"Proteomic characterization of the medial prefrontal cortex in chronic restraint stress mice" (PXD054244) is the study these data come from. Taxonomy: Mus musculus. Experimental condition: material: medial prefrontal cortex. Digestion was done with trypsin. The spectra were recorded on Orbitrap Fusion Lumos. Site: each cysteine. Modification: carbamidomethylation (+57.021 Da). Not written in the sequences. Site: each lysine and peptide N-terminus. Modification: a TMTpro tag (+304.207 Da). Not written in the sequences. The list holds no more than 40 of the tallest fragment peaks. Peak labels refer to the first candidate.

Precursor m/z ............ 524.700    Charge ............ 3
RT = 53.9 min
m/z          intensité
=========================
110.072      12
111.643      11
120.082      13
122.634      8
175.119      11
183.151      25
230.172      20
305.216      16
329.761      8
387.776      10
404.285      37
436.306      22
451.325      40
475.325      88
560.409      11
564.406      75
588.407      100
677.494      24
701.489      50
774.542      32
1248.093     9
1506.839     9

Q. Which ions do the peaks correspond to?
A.
305.216: tag ion
387.776: y4++
404.285: b1
436.306: y5++
451.325: y1
475.325: b2
560.409: a3
564.406: y2
588.407: b3
677.494: y3
701.489: b4
774.542: y4

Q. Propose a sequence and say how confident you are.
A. VALLPPILK, high

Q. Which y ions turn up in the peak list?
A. y1, y2, y3, y4 and y5.

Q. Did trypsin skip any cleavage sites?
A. No.

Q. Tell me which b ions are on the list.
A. b1, b2, b3 and b4.

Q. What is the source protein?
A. F-actin-uncapping protein LRRC16A (Carmil1, Q6EDY6), residues 1298 to 1306.